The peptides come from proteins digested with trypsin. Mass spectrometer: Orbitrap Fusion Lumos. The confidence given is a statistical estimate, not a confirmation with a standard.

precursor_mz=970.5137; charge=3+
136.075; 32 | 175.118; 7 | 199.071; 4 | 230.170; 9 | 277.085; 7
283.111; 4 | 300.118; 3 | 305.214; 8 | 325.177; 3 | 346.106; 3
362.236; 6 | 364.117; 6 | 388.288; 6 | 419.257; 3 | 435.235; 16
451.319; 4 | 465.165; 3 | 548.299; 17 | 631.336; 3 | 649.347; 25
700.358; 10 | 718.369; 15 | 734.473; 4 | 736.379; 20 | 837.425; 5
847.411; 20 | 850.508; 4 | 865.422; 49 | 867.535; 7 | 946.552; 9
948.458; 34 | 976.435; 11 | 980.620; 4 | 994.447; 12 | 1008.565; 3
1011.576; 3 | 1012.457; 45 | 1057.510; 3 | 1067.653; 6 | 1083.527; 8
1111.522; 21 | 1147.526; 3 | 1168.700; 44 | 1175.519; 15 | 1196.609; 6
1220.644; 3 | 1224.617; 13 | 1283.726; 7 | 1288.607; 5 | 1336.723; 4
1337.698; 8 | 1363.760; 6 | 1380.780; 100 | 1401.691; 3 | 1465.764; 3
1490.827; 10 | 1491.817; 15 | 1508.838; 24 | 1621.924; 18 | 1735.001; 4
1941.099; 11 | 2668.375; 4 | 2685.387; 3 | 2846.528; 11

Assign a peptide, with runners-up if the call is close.
(+304.21)-GGETSEM(+15.99)YLIQPDTSIK(+304.21)PYR [99%]

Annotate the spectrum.
* 175.118 = y1
* 435.235 = y3
* 867.535 = y4
* 980.620 = y5
* 1067.653 = y6
* 1168.700 = y7
* 1283.726 = y8
* 1380.780 = y9
* 1508.838 = y10
* 1621.924 = y11
* 1735.001 = y12
* 362.236 = b1
* 419.257 = b2
* 548.299 = b3
* 649.347 = b4
* 736.379 = b5
* 865.422 = b6
* 1012.457 = b7
* 1175.519 = b8
* 1288.607 = b9
* 1401.691 = b10
* 850.508 = y4-NH3
* 1363.760 = y9-NH3
* 1490.827 = y10-H2O
* 1491.817 = y10-NH3
* 631.336 = b4-H2O
* 718.369 = b5-H2O
* 847.411 = b6-H2O
* 948.458 = b7-CH4SO
* 994.447 = b7-H2O
* 1111.522 = b8-CH4SO
* 1337.698 = b10-CH4SO
* 837.425 = a6
* 1147.526 = a8
* 277.085 = internal EM(+15.99)
* 346.106 = internal SEM(+15.99)-H2O
* 364.117 = internal SEM(+15.99)
* 465.165 = internal TSEM(+15.99)
* 734.473 = internal TSIK(+304.21)
* 946.552 = internal PDTSIK(+304.21)
* 136.075 = imm(Y)
* 305.214 = intact tag

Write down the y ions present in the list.
y1, y3, y4, y5, y6, y7, y8, y9, y10, y11 and y12.

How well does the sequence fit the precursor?
Theoretical m/z = 970.5119, thus error = +1.9 ppm.